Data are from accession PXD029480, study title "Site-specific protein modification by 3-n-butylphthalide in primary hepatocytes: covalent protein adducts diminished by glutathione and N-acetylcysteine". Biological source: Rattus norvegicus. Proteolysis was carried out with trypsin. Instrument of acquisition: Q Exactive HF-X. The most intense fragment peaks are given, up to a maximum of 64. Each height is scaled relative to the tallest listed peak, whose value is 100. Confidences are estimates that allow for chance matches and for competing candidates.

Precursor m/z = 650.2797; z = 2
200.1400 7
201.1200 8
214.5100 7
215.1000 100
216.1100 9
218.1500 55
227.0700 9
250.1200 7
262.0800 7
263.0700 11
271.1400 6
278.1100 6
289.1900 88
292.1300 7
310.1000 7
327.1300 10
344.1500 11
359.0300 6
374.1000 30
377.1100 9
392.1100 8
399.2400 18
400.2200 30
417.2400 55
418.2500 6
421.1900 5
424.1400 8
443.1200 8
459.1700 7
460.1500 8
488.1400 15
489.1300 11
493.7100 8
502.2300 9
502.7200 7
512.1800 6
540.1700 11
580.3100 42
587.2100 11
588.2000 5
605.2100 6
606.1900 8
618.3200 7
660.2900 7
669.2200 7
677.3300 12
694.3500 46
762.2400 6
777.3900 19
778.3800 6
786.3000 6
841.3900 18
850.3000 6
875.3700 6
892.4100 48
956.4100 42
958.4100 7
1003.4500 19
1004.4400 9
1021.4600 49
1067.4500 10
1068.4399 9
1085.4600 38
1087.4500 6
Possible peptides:
- DVEDM[Oxidation]NYQAAK (very high)
Modified residues: oxidation on M5; Molecular formula: C53H82N14O22S; Calculated monoisotopic mass: 1298.5449 Da; Mass error: -0.0 ppm; Intensity explained: 72%; Bond coverage: 8 of 10; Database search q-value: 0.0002; Protein: Long-chain-fatty-acid--CoA ligase 1 (Acsl1, P18163); Protein positions: 494-504; Species: Rattus norvegicus; Precursor neutral mass: 1298.545 Da; Order not fixed by the main ion series: D1-V2, A10-K11
Ion assignments: 215.10 -> b2 | 289.19 -> y3 | 218.15 -> y2 | 417.24 -> y4 | 1021.46 -> y9-CH4SO | 892.41 -> y8-CH4SO | 694.35 -> y6 | 580.31 -> y5 | 956.41 -> y8 | 1085.46 -> y9 | 400.22 -> y4-NH3 | 374.10 -> internal EDM[Oxidation]-H2O | 777.39 -> y7-CH4SO | 841.39 -> y7 | 677.33 -> y6-NH3 | 263.07 -> internal DM[Oxidation] | 344.15 -> b3 | 1067.45 -> y9-H2O | 377.11 -> internal DM[Oxidation]N | 1068.44 -> y9-NH3 | 201.12 -> y2-NH3 | 392.11 -> internal EDM[Oxidation] | 200.14 -> y2-H2O | 459.17 -> b4 | 292.13 -> internal YQ | 271.14 -> internal QAA | 588.20 -> b5-H2O | 421.19 -> y7++